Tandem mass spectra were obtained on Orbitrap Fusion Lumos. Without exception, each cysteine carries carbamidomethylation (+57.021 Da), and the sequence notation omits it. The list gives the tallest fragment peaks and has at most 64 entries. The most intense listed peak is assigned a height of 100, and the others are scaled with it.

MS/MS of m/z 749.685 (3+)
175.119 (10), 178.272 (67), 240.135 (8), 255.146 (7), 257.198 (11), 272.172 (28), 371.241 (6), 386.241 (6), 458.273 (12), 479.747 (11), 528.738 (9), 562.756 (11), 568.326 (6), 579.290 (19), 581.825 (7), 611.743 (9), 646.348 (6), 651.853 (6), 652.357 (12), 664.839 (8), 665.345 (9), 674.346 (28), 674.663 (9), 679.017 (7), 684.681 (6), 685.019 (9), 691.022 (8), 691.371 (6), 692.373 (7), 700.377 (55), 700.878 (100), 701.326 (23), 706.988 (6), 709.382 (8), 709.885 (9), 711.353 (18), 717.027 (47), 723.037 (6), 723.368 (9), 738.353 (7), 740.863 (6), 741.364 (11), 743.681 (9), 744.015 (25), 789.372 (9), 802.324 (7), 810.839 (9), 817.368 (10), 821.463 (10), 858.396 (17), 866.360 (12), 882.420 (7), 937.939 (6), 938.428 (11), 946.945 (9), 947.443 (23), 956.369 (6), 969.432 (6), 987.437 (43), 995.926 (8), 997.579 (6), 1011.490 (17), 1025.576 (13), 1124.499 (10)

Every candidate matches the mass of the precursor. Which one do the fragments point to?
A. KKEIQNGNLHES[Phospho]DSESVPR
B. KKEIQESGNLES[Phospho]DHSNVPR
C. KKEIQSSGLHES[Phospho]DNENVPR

A, i.e. KKEIQNGNLHES[Phospho]DSESVPR.

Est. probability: 99%
Explained peaks: 175.119 (y1) | 272.172 (y2) | 371.241 (y3) | 458.273 (y4) | 674.346 (y6) | 789.372 (y7) | 956.369 (y8) | 611.743 (y10(2+)) | 810.839 (y14(2+)) | 995.926 (y17(2+)) | 706.988 (y18(3+)) | 257.198 (b2) | 386.241 (b3) | 1025.576 (b9) | 581.825 (b10(2+)) | 646.348 (b11(2+)) | 255.146 (y2-NH3) | 858.396 (y8-H3PO4) | 987.437 (y9-H3PO4) | 1124.499 (y10-H3PO4) | 562.756 (y10-H3PO4(2+)) | 802.324 (y14-NH3(2+)) | 866.360 (y15-NH3(2+)) | 882.420 (y16-H3PO4(2+)) | 946.945 (y17-H3PO4(2+)) | 997.579 (a9) | 717.027 (p-H3PO4(3+)) | 743.681 (p-H2O(3+)) | 744.015 (p-NH3(3+))